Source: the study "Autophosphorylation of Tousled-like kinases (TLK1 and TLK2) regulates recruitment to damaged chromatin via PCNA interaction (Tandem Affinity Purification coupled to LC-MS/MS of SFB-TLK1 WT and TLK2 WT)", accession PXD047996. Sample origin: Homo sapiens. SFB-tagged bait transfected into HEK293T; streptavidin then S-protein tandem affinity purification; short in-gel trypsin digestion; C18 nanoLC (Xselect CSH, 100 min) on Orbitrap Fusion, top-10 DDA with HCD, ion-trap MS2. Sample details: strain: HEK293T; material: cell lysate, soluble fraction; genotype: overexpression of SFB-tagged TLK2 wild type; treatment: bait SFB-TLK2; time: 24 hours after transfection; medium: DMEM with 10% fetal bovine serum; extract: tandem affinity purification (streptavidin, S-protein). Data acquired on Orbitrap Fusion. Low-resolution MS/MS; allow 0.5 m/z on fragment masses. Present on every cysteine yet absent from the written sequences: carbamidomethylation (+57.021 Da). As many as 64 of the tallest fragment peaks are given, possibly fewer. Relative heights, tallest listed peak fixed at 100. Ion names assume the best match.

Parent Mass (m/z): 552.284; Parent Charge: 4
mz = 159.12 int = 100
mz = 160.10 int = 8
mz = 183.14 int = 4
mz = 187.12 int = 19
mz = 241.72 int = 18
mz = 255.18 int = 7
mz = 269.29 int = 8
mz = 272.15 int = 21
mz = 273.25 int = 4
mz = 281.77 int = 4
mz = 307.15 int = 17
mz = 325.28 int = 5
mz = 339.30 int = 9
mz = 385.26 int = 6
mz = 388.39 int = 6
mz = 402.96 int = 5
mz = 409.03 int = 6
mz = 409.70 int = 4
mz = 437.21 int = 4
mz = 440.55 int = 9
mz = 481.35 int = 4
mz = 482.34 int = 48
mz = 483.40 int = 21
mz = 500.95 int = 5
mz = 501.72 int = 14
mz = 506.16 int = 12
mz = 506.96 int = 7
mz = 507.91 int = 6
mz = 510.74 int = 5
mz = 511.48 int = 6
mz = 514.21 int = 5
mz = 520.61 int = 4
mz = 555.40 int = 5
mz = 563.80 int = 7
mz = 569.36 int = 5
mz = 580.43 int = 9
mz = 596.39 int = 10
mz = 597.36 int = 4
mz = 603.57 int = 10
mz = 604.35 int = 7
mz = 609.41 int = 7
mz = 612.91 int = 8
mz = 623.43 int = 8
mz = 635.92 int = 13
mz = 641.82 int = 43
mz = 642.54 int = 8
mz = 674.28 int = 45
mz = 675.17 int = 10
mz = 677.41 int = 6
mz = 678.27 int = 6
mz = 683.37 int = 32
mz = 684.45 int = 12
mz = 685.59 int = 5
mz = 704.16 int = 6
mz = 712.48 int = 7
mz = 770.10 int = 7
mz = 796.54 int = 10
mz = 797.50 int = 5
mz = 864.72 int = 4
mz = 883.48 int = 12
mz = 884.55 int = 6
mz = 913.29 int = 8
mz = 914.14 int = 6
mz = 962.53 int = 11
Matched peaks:
| m/z | ion |
|---|---|
| 272.15 | y_2 |
| 385.26 | y_3 |
| 482.34 | y_4 |
| 241.72 | y_4 2+ |
| 596.39 | y_5 |
| 683.37 | y_6 |
| 796.54 | y_7 |
| 883.48 | y_8 |
| 510.74 | y_9 2+ |
| 623.43 | y_11 2+ |
| 641.82 | y_17 3+ |
| 674.28 | y_18 3+ |
| 187.12 | b_2 |
| 255.18 | y_2-NH3 |
| 159.12 | a_2 |
| 597.36 | y_5 13C |
| 684.45 | y_6 13C |
| 797.50 | y_7 13C |
| 884.55 | y_8 13C |
Possible identities:
  SVPPVARSS[+79.9663]PQHSLSNPLPR (prob. 75%)
  SVPPVARS[+79.9663]SPQHSLSNPLPR (prob. 20%)
  S[+79.9663]VPPVARSSPQHSLSNPLPR (prob. 5%)
Protein: Serine/threonine-protein kinase tousled-like 2 (TLK2, Q86UE8) | Protein positions: 103-122